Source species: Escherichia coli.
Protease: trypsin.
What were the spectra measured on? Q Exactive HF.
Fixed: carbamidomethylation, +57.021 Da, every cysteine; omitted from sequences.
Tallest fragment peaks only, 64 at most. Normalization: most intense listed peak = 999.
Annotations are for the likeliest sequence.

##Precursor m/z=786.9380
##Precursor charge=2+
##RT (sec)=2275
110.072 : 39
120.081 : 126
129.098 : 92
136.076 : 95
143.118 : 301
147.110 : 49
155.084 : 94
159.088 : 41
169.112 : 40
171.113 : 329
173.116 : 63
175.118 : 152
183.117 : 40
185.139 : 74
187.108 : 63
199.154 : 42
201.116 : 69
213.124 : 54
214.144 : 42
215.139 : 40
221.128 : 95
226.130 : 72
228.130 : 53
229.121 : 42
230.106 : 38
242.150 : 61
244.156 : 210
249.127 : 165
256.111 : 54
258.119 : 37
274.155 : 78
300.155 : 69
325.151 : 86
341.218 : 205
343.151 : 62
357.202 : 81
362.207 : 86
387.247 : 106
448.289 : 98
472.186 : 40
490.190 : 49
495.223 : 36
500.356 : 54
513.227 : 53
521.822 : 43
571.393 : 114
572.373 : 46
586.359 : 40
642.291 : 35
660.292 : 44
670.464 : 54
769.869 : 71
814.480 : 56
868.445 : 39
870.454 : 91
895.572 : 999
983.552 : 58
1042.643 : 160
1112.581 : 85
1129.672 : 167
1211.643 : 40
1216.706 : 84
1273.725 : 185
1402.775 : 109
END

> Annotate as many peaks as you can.
m/z 175.118: y1 +R
m/z 500.356: y4 +LLV
m/z 571.393: y5 +A
m/z 670.464: y6 +V
m/z 895.572: y8 +PQ
m/z 448.289: y8 2+
m/z 1042.643: y9 +F
m/z 521.822: y9 2+
m/z 1129.672: y10 +S
m/z 1216.706: y11 +S
m/z 1273.725: y12 +G
m/z 1402.775: y13 +E
m/z 171.113: b2 +AV
m/z 300.155: b3 +E
m/z 513.227: b6-H2O
m/z 660.292: b7-H2O
m/z 143.118: a2
m/z 120.081: immonium F

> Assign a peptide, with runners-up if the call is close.
AVEGSSFPQVALLVR (prob. 99%)

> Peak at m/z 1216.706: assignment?
m/z 1216.706 = y11; the last 11 residues (SSFPQVALLVR), charge 1+.